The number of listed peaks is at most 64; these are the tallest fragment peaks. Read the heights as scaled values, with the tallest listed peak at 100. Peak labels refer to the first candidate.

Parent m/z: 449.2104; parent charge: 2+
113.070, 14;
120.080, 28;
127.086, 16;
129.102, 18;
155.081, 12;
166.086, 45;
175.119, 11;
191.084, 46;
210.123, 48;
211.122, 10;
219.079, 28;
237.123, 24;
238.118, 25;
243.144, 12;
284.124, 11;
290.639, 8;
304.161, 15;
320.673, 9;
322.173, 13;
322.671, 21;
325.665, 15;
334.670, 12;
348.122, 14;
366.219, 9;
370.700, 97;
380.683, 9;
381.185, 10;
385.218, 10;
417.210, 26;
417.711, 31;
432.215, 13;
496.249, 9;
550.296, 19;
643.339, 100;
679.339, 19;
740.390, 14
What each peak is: 166.09 [y_1], 237.12 [y_2], 550.30 [y_5], 679.34 [y_6], 219.08 [b_2], 348.12 [b_3], 155.08 [b_2-CH4SO], 284.12 [b_3-CH4SO], 191.08 [a_2], 417.21 [p-CH4SO²⁺], 385.22 [internal ANKA], 120.08 [imm F]
Assignment: M(+15.99)AEANKAF (98%)
PTMs: oxidation on M1
Monoisotopic mass: 896.4062 Da
Precursor mass error: +0.0 ppm
Explained intensity: 34%
Bonds covered: 4 of 7
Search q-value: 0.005
Species: Escherichia coli
Termini: one end was not made by the enzyme
Order taken from the database: M1-A2, A4-K6

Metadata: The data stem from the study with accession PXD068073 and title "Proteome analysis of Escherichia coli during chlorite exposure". Species: Escherichia coli. Proteolysis: trypsin. The measurements were made on Orbitrap Astral.